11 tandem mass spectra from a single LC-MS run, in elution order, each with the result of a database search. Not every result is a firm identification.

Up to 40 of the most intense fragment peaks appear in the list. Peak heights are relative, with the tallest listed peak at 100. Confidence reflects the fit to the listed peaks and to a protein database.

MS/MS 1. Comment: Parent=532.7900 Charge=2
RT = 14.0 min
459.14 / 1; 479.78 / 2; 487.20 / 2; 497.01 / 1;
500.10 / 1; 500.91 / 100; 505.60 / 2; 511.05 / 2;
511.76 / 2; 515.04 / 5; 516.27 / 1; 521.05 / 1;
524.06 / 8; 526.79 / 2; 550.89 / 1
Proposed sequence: [+229.1629]-GGM[+15.9949]LTNAR [possible]
Fragment ions: nothing assigned

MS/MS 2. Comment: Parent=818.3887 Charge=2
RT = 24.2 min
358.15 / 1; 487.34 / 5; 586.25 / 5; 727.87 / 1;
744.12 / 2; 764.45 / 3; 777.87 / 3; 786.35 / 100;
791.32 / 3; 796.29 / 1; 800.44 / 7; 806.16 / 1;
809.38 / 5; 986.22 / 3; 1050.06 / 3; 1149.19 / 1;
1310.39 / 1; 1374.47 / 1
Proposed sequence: [+229.1629]-QEVPM[+15.9949]C[+57.0215]TGPESR [probable]
Formula: C63[13C]4H111N18[15N]O24S2; Calculated mass: 1634.7595 Da; Cleavages seen: 4 of 11; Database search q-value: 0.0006; Source protein: Constitutive coactivator of peroxisome proliferator-activated receptor gamma (FAM120B, Q96EK7); Organism: Homo sapiens
Fragment ions: 358.15 -> b1; 487.34 -> b2; 586.25 -> b3; 809.38 -> prec-18^2; 1050.06 -> y9; 1374.47 -> b10

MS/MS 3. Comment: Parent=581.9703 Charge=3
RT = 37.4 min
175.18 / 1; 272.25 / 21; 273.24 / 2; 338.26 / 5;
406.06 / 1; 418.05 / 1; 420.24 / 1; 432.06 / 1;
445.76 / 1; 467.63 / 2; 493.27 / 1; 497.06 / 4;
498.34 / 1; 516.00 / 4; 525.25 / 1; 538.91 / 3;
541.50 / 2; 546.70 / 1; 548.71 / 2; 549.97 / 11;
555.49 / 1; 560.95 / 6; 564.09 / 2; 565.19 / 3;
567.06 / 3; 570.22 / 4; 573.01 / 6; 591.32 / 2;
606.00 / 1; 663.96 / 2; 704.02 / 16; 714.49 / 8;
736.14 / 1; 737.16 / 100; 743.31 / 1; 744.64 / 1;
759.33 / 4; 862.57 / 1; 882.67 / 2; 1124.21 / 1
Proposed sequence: [+229.1629]-ASGPGDPAPAGHLDPR [probable]
Formula: C72[13C]4H119N22[15N]O24; Calculated mass: 1742.8903 Da; Cleavages seen: 3 of 15; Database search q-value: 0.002; Source protein: Zinc finger protein 516 (ZNF516, Q92618); Organism: Homo sapiens
Fragment ions: 272.25 -> y2; 516.00 -> y10^2; 714.49 -> b6; 737.16 -> b14^2; 862.57 -> y8

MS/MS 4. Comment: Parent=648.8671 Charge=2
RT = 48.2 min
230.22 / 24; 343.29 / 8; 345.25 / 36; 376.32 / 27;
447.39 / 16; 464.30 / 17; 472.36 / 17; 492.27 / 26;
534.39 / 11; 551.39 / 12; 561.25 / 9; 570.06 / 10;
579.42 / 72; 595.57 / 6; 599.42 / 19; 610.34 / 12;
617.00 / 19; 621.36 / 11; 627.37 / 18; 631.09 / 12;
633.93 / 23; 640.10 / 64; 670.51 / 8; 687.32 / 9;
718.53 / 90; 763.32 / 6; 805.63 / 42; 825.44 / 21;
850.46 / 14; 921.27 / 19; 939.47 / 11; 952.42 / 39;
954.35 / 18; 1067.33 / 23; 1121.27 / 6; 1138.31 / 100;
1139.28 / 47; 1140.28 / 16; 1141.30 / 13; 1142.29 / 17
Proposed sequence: [+229.1629]-DFSPSSAK[+229.1629] [confident]
Formula: C52[13C]8H95N11[15N]2O18; Calculated mass: 1295.7127 Da; Cleavages seen: 7 of 7; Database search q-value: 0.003; Source protein: Neurosecretory protein VGF (VGF, O15240); Organism: Homo sapiens
Fragment ions: 345.25 -> b1; 376.32 -> y1; 447.39 -> y2; 464.30 -> a2; 492.27 -> b2; 534.39 -> y3; 551.39 -> a3; 561.25 -> b3-18; 579.42 -> b3; 621.36 -> y4; 640.10 -> prec-18^2; 718.53 -> y5; 763.32 -> b5; 805.63 -> y6; 850.46 -> b6; 952.42 -> y7

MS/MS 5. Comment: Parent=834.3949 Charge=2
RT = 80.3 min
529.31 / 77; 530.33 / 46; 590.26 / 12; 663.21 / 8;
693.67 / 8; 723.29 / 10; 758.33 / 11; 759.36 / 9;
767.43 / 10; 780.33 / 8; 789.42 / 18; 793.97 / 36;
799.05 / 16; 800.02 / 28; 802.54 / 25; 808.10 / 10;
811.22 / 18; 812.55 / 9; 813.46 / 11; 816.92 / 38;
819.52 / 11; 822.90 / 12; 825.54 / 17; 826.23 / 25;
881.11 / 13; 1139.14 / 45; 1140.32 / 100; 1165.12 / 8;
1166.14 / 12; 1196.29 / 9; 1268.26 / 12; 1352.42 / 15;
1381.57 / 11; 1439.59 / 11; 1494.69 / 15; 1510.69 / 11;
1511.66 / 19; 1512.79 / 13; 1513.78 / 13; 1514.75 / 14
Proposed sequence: [+229.1629]-SWC[+57.0215]C[+57.0215]NSDGALLR [probable]
Formula: C66[13C]4H111N20[15N]O22S2; Calculated mass: 1666.7759 Da; Cleavages seen: 5 of 11; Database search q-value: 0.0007; Source protein: Calcineurin-binding protein cabin-1 (CABIN1, Q9Y6J0); Organism: Homo sapiens
Fragment ions: 529.31 -> y5; 663.21 -> b3; 822.90 -> b4; 1139.14 -> b7; 1165.12 -> y10; 1196.29 -> b8

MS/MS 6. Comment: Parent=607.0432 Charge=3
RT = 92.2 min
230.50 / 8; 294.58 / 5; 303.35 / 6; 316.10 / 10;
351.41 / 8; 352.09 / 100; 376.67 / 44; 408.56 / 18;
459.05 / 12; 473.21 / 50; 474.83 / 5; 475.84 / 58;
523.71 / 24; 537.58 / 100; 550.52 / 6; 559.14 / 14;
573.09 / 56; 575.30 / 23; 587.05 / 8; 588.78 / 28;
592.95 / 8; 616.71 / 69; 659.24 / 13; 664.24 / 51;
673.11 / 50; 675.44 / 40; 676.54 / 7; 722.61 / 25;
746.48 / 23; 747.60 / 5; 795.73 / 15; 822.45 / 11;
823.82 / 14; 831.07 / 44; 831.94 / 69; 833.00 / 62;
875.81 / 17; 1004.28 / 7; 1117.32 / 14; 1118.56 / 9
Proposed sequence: [+229.1629]-K[+229.1629]DIEEASLVK[+229.1629] [confident]
Formula: C73[13C]12H146N15[15N]3O24; Calculated mass: 1818.1071 Da; Cleavages seen: 9 of 9; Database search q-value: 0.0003; Source protein: Neurofilament medium polypeptide (NEFM, P07197); Organism: Homo sapiens
Fragment ions: 294.58 -> b1^2; 352.09 -> b2^2; 376.67 -> y1; 408.56 -> b3^2; 473.21 -> b4^2; 475.84 -> y2; 537.58 -> b5^2; 550.52 -> y8-18^2; 573.09 -> b6^2; 588.78 -> y3; 616.71 -> b7^2; 664.24 -> b8-18^2; 673.11 -> b8^2; 675.44 -> y4; 676.54 -> y4 iso1; 722.61 -> b9^2; 875.81 -> y6

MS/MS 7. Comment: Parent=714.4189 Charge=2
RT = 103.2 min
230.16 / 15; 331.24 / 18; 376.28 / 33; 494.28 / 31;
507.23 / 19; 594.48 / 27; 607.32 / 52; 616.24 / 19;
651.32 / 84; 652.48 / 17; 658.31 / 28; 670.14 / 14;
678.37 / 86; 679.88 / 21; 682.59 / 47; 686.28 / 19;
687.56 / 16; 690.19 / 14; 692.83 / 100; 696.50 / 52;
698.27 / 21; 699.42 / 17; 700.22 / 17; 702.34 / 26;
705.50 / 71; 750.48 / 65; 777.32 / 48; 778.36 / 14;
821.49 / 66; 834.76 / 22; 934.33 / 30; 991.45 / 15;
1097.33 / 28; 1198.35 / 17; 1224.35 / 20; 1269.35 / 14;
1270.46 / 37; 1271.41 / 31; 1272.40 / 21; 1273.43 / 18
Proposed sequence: [+229.1629]-TYLAVGSMK[+229.1629] [confident]
Formula: C59[13C]8H112N12[15N]2O17S; Calculated mass: 1426.8260 Da; Cleavages seen: 8 of 8; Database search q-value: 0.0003; Source protein: Integrin alpha-4 (ITGA4, P13612); Organism: Homo sapiens
Fragment ions: 331.24 -> b1; 376.28 -> y1; 494.28 -> b2; 507.23 -> y2; 594.48 -> y3; 607.32 -> b3; 651.32 -> y4; 652.48 -> y4 iso1; 678.37 -> b4; 705.50 -> prec-18^2; 750.48 -> y5; 777.32 -> b5; 778.36 -> b5 iso1; 821.49 -> y6

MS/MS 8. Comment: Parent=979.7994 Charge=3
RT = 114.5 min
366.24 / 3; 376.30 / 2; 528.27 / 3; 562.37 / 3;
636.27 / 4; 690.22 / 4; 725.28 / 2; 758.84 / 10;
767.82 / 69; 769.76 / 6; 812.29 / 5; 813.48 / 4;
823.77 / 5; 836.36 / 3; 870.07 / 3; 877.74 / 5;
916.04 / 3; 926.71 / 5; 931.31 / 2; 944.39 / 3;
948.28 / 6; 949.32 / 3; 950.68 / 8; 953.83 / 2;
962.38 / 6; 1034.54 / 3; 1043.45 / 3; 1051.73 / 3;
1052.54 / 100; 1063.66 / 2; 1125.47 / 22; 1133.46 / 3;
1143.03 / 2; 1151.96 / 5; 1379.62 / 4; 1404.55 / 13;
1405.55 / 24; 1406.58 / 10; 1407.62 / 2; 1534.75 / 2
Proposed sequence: [+229.1629]-QYDAYGSAGFDPGASGSQHSYWK[+229.1629] [confident]
Formula: C127[13C]8H187N31[15N]2O41; Calculated mass: 2936.3771 Da; Cleavages seen: 9 of 22; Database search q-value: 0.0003; Source protein: DnaJ homolog subfamily A member 3, mitochondrial (DNAJA3, Q96EY1); Organism: Homo sapiens
Fragment ions: 376.30 -> y1; 562.37 -> y2; 636.27 -> b3; 725.28 -> y3; 758.84 -> y12-17^2 or y12-18^2; 767.82 -> y12^2; 812.29 -> y4; 962.38 -> y16^2; 1034.54 -> y18^2; 1063.66 -> b19^2; 1125.47 -> b9-17; 1151.96 -> y20^2; 1379.62 -> y10; 1404.55 -> b11

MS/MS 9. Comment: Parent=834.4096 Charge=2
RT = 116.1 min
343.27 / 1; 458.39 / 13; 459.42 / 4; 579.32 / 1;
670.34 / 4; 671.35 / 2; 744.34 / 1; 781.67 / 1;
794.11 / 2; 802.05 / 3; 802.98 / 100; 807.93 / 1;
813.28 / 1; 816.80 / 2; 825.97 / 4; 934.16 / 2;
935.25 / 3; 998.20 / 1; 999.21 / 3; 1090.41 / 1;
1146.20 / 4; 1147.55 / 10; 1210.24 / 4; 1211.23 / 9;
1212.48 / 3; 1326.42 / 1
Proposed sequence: [+229.1629]-LDPDM[+15.9949]AFC[+57.0215]ANIR [probable]
Formula: C68[13C]4H115N18[15N]O22S2; Calculated mass: 1666.8010 Da; Cleavages seen: 3 of 11; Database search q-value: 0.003; Source protein: Procollagen-lysine,2-oxoglutarate 5-dioxygenase 1 (PLOD1, Q02809); Organism: Homo sapiens
Fragment ions: 343.27 -> b1; 458.39 -> b2; 459.42 -> b2 iso1; 670.34 -> b4; 671.35 -> b4 iso1

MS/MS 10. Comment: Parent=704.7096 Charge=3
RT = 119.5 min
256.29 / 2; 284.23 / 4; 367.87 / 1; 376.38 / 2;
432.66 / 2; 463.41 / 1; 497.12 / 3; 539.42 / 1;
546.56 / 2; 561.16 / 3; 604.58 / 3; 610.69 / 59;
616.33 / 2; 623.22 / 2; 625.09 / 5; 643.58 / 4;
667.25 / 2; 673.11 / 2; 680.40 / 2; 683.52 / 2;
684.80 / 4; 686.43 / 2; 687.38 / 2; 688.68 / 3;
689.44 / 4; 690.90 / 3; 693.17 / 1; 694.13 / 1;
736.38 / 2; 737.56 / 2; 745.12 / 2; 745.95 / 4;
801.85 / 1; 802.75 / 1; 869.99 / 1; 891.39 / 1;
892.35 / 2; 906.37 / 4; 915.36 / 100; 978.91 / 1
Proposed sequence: [+42.0106]-AAVPELLQQQEEDRSK[+229.1629] [confident]
Formula: C87[13C]4H151N24[15N]O32; Calculated mass: 2111.1062 Da; Cleavages seen: 5 of 15; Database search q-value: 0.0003; Source protein: Sorting nexin-5 (SNX5, Q9Y5X3); Organism: Homo sapiens
Fragment ions: 284.23 -> b3; 376.38 -> y1; 610.69 -> y13^3; 625.09 -> y8^2; 643.58 -> y14^3; 667.25 -> y15^3; 915.36 -> y13^2

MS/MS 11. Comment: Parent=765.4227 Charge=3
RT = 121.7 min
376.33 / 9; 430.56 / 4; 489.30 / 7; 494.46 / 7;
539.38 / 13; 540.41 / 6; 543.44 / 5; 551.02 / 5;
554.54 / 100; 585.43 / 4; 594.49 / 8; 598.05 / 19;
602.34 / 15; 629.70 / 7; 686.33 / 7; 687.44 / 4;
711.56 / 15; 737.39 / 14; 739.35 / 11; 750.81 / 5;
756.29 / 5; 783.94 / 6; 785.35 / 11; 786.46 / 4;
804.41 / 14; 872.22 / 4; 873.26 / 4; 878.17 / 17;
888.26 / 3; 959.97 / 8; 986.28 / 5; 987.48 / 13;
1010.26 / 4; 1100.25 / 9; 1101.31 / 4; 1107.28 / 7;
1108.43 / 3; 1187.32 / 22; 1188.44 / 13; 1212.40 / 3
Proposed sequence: [+229.1629]-EQQSWVISPPQPSPQK[+229.1629] [probable]
Formula: C98[13C]8H166N24[15N]2O30; Calculated mass: 2293.2472 Da; Cleavages seen: 8 of 15; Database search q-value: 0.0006; Source protein: Calmodulin-regulated spectrin-associated protein 2 (CAMSAP2, Q08AD1); Organism: Homo sapiens
Fragment ions: 376.33 -> y1; 554.54 -> y8^2; 594.49 -> b8^2; 598.05 -> y9^2 or b3-17; 785.35 -> y5; 786.46 -> y5 iso1; 804.41 -> b12^2; 888.26 -> b5; 959.97 -> b15^2; 987.48 -> b6; 1010.26 -> y7; 1100.25 -> b7; 1101.31 -> b7 iso1; 1107.28 -> y8; 1108.43 -> y8 iso1; 1187.32 -> b8; 1188.44 -> b8 iso1

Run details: Sample from Homo sapiens. Recorded for this sample: run type: fraction series; material: hiPSC-derived pancreatic endocrine cells and adult pancreatic islets (mixed in TMT pool); extract: basic pH reversed-phase peptide fraction. The proteins had been digested by trypsin. Mass spectrometer: Orbitrap Fusion. Fragmentation method: CID. Fragment masses are of low resolution, good to about 0.5 m/z.